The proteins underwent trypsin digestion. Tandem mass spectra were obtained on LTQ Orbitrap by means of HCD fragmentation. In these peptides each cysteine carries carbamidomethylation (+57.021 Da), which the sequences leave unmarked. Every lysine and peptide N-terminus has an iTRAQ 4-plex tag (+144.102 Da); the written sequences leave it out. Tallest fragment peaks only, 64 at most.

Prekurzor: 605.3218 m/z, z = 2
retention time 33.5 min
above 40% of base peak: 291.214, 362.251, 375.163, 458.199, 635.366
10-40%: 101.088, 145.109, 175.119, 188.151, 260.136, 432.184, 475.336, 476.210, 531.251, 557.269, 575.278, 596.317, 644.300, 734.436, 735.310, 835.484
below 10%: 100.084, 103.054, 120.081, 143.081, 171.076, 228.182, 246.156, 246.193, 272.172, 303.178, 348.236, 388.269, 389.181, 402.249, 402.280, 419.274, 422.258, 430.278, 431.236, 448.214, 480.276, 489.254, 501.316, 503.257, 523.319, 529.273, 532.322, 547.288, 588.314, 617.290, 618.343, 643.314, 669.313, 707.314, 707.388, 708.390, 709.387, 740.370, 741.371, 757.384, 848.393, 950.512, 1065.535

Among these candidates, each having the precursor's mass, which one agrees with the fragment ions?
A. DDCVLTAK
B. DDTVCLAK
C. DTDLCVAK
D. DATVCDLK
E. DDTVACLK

Answer: B
The counts of b and y ions that match are 7 for A, 13 for B, 7 for C, 3 for D and 9 for E.

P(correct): 99%
Peak annotations: 145.109 = cleaved tag; 260.136 = b1; 291.214 = y1; 362.251 = y2; 375.163 = b2; 448.214 = a3; 458.199 = b3-H2O; 475.336 = y3; 476.210 = b3; 547.288 = a4; 557.269 = b4-H2O; 575.278 = b4; 596.317 = p-H2O++; 618.343 = y4-NH3; 635.366 = y4; 707.314 = a5; 734.436 = y5; 735.310 = b5; 835.484 = y6; 848.393 = b6; 950.512 = y7